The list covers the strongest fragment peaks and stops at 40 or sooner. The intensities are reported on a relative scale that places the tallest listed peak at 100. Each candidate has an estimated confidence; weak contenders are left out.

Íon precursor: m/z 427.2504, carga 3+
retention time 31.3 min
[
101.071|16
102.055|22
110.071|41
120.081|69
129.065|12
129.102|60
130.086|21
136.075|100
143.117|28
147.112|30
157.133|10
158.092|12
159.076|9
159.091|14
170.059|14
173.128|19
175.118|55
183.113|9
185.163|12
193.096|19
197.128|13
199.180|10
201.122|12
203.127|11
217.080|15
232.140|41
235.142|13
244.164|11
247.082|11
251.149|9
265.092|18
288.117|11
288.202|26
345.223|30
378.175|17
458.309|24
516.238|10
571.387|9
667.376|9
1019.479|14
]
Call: VTDAIIHVVNAK (0.90)
Modifications: none | Elemental formula: C57H98N16O17 | Monoisotopic mass: 1278.7296 Da | Error: -0.2 ppm | Backbone bonds with an ion: 3 of 11 | Organism: Phaeodactylum tricornutum | Precursor neutral mass: 1278.729 Da | Order not shown by the fragments: V1-T2, D3-I6, H7-A11
Matched peaks:
y1-H2O: 129.102
immonium H: 110.071
y1: 147.112
y1-NH3: 130.086
a2: 173.128
b2: 201.122
y6: 667.376
b2-H2O: 183.113

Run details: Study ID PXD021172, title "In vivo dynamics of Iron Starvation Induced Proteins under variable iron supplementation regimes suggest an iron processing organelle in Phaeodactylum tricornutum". The specimen is from Phaeodactylum tricornutum. Sample conditions: material: cells. The proteins underwent trypsin digestion. MS instrument: Q Exactive Plus.